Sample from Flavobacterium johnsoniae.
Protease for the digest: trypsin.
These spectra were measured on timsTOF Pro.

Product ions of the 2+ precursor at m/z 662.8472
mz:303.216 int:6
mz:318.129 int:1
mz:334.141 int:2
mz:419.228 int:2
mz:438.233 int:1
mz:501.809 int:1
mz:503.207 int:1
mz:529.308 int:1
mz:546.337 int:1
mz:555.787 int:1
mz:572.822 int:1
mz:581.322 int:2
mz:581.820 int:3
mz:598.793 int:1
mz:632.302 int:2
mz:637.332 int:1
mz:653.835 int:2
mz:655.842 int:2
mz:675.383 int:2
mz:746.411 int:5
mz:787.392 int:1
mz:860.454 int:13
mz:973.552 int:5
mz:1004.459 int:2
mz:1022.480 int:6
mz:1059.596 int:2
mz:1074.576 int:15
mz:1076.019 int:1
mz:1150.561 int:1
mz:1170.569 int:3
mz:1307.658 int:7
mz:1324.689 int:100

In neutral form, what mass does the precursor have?
1323.680 Da = 2 × (m/z − 1.00728).

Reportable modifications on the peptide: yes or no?
Modifications to report: none.

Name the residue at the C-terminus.
Arginine, R.

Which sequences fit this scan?
YSTINAEKDKR
Confidence: firm

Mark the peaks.
303.22  y2
546.34  y4
675.38  y5
746.41  y6
860.45  y7
973.55  y8
1074.58  y9
581.32  y10^2
1022.48  b9
1150.56  b10
529.31  y4-NH3
334.14  b3-H2O
632.30  b6-H2O
1004.46  b9-H2O
653.84  prec-H2O^2
1324.69  prec
581.82  y10^2 iso1

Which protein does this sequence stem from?
Uncharacterized protein (Fjoh_1765, A5FJ27), residues 449 to 459.

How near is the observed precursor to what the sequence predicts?
Theoretical m/z = 662.8464, thus error = +1.2 ppm.